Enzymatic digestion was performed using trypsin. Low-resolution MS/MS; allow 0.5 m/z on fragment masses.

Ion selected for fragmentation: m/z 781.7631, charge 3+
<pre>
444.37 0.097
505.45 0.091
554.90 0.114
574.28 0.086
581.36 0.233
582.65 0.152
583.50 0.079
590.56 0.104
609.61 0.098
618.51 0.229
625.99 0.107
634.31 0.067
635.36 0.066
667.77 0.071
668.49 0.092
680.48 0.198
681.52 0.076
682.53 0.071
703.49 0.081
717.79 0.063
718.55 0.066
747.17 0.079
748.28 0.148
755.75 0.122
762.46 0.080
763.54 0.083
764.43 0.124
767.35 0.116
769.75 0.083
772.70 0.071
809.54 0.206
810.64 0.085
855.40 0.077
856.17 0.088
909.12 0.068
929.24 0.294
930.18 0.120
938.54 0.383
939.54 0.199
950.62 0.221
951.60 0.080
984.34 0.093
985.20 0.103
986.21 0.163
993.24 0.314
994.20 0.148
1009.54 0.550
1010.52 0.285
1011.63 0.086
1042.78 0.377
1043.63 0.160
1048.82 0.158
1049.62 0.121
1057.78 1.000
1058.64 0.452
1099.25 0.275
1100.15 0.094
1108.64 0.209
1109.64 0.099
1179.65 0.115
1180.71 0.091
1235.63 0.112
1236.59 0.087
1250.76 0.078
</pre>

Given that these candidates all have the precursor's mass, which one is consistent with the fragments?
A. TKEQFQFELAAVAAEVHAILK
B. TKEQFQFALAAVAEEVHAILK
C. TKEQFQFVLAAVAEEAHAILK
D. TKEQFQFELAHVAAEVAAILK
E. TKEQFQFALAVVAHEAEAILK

The answer is TKEQFQFALAAVAEEVHAILK, option B.

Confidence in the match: 99%
Peak assignments: y4 = 444.37, y9++ = 505.45, y10++ = 554.90, y5 = 581.36, y11++ = 590.56, b11++ = 618.51, y12++ = 625.99, b5 = 634.31, b12++ = 667.77, y6 = 680.48, y6 M+1 = 681.52, b13++ = 703.49, y14++ = 717.79, b6 = 762.46, y7 = 809.54, y7 M+1 = 810.64, y16++ = 855.40, y17++ = 929.24, y8 = 938.54, y8 M+1 = 939.54, b17++ = 950.62, b18++ = 986.21, y18++ = 993.24, y9 = 1009.54, y9 M+1 = 1010.52, b19++ = 1042.78, y19++ = 1057.78, b20++ = 1099.25, y10 = 1108.64, y10 M+1 = 1109.64, y11 = 1179.65, y11 M+1 = 1180.71, b11 = 1235.63, b11 M+1 = 1236.59, y12 = 1250.76